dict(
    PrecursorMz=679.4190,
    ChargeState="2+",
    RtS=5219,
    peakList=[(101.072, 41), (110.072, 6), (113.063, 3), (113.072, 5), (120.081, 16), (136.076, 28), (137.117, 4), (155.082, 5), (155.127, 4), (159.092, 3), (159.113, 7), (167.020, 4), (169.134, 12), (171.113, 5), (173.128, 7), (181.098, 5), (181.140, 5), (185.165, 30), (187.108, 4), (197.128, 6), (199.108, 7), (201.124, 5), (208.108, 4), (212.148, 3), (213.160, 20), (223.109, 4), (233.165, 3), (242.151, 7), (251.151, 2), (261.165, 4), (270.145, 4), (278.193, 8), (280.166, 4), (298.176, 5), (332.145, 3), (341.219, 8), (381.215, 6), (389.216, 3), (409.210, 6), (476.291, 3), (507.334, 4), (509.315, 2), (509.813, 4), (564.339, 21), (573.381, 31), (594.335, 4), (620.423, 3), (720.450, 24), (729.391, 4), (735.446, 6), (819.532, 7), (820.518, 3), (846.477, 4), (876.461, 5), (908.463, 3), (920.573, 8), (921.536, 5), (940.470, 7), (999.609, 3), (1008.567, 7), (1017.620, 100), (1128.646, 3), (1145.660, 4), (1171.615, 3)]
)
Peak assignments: imm. Q = 101.072; imm. F = 120.081; int(PV-CO) = 169.134; int(PT-CO) = 171.113; int(TV-CO) = 173.128; int(PT-H2O) = 181.098; y1 = 181.140; a2 = 185.165; int(PV) = 197.128; int(PT) = 199.108; int(TV) = 201.124; b2 = 213.160; int(LQ) = 242.151; y2-NH3 = 261.165; y2 = 278.193; int(PTV-H2O) = 280.166; int(PTV) = 298.176; b3 = 341.219; y9^2+ = 509.315; y10-H2O^2+ = 564.339; y5 = 573.381; y6 = 720.450; y8 = 920.573; y9-H2O = 999.609; y9 = 1017.620; y10-NH3 = 1128.646
Candidate: VLQPTVFPVVPR[Label:13C(6)] (confidence 99%)
Modified residues: a heavy SILAC label on R12
Chemical formula: C59[13C]6H106N16O15
Precursor error: +0.7 ppm
Bond coverage: 7 of 11
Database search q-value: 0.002
From protein: Long-chain-fatty-acid--CoA ligase 1 (ACSL1, P33121)
Residues: 357-368
Species: Homo sapiens
Precursor neutral mass: 1356.823 Da
Residues whose order the peaks leave open: V1-L2, T5-V6, P8-V10

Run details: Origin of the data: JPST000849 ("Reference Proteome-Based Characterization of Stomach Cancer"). Sample from Homo sapiens. Sample details: strain: SNU-1; material: cells; health: stomach cancer; fraction: fraction 7. Enzymatic digestion was performed using trypsin. How were the spectra acquired? On Q Exactive, using HCD.